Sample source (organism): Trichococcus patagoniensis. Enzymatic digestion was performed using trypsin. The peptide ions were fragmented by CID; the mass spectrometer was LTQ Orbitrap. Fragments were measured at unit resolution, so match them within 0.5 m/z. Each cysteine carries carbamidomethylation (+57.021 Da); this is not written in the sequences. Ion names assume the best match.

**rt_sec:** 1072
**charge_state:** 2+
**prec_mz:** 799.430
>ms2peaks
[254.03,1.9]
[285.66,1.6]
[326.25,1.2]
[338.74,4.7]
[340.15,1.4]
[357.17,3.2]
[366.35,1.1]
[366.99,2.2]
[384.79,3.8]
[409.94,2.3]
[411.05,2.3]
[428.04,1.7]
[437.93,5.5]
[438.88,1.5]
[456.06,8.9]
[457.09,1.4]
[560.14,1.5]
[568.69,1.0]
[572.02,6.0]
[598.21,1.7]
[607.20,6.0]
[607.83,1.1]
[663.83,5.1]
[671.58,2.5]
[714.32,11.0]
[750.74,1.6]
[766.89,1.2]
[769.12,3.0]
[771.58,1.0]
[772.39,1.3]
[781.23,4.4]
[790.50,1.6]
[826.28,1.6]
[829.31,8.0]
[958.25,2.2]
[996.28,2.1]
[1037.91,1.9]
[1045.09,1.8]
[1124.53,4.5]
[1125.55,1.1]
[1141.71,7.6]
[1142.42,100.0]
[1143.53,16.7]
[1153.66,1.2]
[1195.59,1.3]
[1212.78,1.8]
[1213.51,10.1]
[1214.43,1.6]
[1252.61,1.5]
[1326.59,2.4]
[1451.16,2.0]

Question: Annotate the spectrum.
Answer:
y8 829.31
y9 958.25
y11 1142.42
y11(2+) 572.02
y12 1213.51
y12(2+) 607.20
y13 1326.59
y13(2+) 663.83
y14(2+) 714.32
b5 456.06
b8 769.12
b9 826.28
y11-H2O 1124.53
b4-H2O 366.99
b5-H2O 437.93
a4 357.17
b5-H2O M+1 438.88
b5 M+1 457.09
y11-H2O M+1 1125.55
y11 M+1 1143.53
y12 M+1 1214.43

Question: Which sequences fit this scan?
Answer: AVTLAPSEGPDDVKAK
How sure: 99%